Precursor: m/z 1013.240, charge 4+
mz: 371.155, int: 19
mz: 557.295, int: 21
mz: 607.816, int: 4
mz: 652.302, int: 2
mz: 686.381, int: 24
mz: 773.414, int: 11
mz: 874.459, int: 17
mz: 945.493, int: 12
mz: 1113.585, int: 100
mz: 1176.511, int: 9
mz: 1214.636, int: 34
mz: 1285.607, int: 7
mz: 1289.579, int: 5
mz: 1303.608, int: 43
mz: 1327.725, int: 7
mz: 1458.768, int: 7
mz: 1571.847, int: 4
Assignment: FVVGHLC[+57.0215]SSSTQPASDIYEDEGVIMITPAATSPEITAR
Conf.: high, 90%
Mods: carbamidomethylation on C7
Theoretical neutral mass: 4048.9398 Da
Intensity explained: 96%
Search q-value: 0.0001
Protein: Branched-chain amino acids ABC transporter-periplasmic leucine binding subunit (livK, Q88NR4)
Protein positions: 95-132
Organism: Pseudomonas putida
Measured neutral mass: 4048.931 Da
Order not shown by the fragments: F1-Q12, P13-V23, P28-A29, P33-R38
Assignments:
mz,ion
686.381,y6
773.414,y7
874.459,y8
945.493,y9
1113.585,y11
557.295,y11++
1214.636,y12
607.816,y12++
1327.725,y13
1458.768,y14
1571.847,y15
1303.608,b12
652.302,b12++
1285.607,b12-H2O
371.155,PASD internal

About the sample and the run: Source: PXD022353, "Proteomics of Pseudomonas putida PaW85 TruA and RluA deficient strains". Species sampled: Pseudomonas putida KT2440. Conditions of this sample: strain: PaW85 (KT2440 isogenic); material: whole cells; genotype: truA deletion; medium: M9 glucose + casamino acids; time: mid-log phase. Protein cleavage by trypsin. The instrument in this experiment was LTQ Orbitrap XL.